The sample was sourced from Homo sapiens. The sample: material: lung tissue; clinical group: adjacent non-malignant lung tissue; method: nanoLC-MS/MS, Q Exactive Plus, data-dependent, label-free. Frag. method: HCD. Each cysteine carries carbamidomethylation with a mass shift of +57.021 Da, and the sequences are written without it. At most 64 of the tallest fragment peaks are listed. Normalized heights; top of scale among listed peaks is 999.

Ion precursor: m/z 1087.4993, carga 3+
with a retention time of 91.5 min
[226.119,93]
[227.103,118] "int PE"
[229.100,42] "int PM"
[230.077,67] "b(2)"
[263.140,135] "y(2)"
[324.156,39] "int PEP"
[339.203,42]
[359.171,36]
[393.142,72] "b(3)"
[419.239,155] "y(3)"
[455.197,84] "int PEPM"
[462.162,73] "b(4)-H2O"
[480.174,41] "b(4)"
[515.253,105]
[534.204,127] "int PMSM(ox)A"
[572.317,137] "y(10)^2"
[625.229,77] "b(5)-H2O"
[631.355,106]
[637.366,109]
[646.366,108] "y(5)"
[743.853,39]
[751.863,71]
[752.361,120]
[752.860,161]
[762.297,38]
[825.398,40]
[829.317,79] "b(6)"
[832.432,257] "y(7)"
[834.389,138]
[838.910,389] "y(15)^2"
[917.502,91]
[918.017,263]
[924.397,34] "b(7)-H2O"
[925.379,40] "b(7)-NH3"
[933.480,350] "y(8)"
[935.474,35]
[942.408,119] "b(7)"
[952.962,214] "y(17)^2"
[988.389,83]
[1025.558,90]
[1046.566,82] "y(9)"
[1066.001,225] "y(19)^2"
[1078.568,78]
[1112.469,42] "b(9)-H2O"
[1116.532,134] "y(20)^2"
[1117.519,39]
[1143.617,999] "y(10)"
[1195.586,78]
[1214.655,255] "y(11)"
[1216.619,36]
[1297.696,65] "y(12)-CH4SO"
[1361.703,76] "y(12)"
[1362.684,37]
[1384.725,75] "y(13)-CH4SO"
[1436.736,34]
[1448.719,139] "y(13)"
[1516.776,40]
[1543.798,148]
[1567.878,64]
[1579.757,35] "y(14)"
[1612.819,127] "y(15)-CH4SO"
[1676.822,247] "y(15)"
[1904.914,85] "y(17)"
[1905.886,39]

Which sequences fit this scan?
NDYSYWLSTPEPMPMSM(ox)APITGENIRPF, secure

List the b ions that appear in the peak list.
b2, b3, b4, b6 and b7.

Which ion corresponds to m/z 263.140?
The ion y(2) gives the peak at m/z 263.140; it corresponds to the last 2 residues (PF), charge 1+.

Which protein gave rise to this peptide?
Collagen alpha-1(IV) chain (COL4A1, P02462), residues 1517 to 1544.

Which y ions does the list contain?
y2, y3, y5, y7, y8, y9, y10, y11, y12, y13, y14, y15, y17, y19 and y20.